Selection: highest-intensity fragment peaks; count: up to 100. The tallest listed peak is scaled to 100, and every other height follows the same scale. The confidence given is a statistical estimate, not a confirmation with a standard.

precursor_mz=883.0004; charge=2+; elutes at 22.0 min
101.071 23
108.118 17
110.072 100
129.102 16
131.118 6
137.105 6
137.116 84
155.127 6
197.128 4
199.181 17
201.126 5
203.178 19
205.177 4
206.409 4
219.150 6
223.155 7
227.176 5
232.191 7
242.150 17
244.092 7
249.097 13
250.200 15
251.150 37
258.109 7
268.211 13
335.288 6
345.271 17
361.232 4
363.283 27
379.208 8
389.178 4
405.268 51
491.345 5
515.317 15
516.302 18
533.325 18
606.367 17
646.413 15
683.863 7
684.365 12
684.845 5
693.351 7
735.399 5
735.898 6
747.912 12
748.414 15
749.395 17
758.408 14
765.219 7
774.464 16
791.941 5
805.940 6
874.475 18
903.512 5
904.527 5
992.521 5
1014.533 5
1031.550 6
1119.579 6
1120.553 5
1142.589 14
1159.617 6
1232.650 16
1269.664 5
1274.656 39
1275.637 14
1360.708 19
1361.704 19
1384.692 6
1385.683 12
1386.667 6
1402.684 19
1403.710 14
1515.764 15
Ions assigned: y1 +K(+8) (155.13) | y2 +L (268.21) | y3 +H (405.27) | y4 +Q (533.33) | y5 +I (646.41) | y6 +Q (774.46) | y7 +E (903.51) | y9 +QQ (1159.62) | y10 +D (1274.66) | y12²⁺ +IQ (758.41) | b2 +K(+8)L (250.20) | b3 +I (363.28) | b4 +Q (491.35) | b5 +D (606.37) | b9 (1119.58) | b10 +I (1232.65) | b11 +Q (1360.71) | b12²⁺ +H (749.40) | b13²⁺ +L (805.94) | y1-H2O (137.12) | y4-H2O (515.32) | y4-NH3 (516.30) | y8-NH3 (1014.53) | y9-NH3 (1142.59) | y11-H2O (1384.69) | y11-NH3 (1385.68) | y11-NH3²⁺ (693.35) | b2-H2O (232.19) | b3-H2O (345.27) | a3 (335.29) | parent-NH3²⁺ (874.48) | int(LI-CO) (199.18) | int(HL-CO) (223.16) | int(LI) (227.18) | int(IQ) (242.15) | int(QD) (244.09) | int(HL) (251.15) | int(QE) (258.11) | int(IQH) (379.21) | imm(Q) (101.07) | imm(H) (110.07) | b11+i (1361.70)
Proposed peptides: {"K(+8)LIQDQQEQIQHLK(+8)": "confident"}
Formula: C64[13C]12H129N19[15N]4O24; Theoretical neutral mass: 1763.9865 Da; Mass error: -0.1 ppm; Explained intensity: 73%; Cleavages seen: 11 of 13; Protein: DNA repair protein RAD50 (RAD50, Q92878); Neutral mass: 1763.986 Da

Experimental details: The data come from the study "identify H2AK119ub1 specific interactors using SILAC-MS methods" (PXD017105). Sample species: Homo sapiens. The study seeks nuclear proteins that bind specifically to nucleosomes carrying H2A lysine 119 monoubiquitination. Immobilised unmodified H2A or H2AK119ub1 mononucleosomes were incubated with SILAC light or heavy 293T nuclear extracts, and the pull-downs were combined and analysed in forward and label-swapped reverse experiments, each in duplicate. Experimental condition: strain: HEK293T; material: nuclear extract pull-down; extract: mononucleosome pull-down, in-gel digest; bait: H2AK119ub1 mononucleosome and unmodified H2A mononucleosome mixed. Proteins were cut into peptides with trypsin. MS/MS on Q Exactive, fragmentation by HCD.